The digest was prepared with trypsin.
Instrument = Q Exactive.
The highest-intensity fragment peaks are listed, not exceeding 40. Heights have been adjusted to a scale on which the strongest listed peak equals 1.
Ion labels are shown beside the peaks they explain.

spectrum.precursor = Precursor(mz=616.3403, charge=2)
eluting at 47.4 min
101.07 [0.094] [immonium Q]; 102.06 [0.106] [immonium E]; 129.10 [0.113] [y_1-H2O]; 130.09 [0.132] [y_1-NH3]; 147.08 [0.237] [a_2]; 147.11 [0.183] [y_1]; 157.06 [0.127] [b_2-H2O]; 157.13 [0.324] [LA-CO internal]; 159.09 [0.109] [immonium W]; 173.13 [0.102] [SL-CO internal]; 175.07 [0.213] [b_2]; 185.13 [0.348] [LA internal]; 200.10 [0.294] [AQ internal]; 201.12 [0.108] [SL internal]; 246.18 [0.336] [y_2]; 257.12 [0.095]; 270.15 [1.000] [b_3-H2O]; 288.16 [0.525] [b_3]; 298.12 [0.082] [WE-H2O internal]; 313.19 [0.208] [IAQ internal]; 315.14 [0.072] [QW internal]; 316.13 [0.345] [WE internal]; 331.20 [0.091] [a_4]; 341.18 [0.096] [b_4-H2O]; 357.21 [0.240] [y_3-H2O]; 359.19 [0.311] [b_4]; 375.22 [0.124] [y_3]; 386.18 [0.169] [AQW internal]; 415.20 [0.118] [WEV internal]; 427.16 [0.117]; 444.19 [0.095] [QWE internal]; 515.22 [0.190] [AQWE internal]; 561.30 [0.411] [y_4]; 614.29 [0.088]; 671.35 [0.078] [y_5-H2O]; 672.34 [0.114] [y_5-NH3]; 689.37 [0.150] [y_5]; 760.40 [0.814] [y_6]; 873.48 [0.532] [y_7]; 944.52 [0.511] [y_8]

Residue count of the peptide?
11 residues long.

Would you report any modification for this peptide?
No modifications to list.

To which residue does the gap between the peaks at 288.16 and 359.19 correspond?
Measured gap 71.03 versus residue mass 71.04: a match to alanine (A).

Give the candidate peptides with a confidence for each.
SSLAIAQWEVK
Match confidence: 0.99
Also possible: n/a

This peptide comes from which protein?
Flagellar filament outer layer protein (flaA, S6A3W7, Treponema pedis), residues 72 to 82.

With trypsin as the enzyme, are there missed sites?
Missed sites: 0.

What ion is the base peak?
The identity of the m/z 270.15 peak is b_3-H2O: the first 3 residues (SSL), charge 1+ after loss of water.

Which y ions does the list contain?
y1, y2, y3, y4, y5, y6, y7 and y8.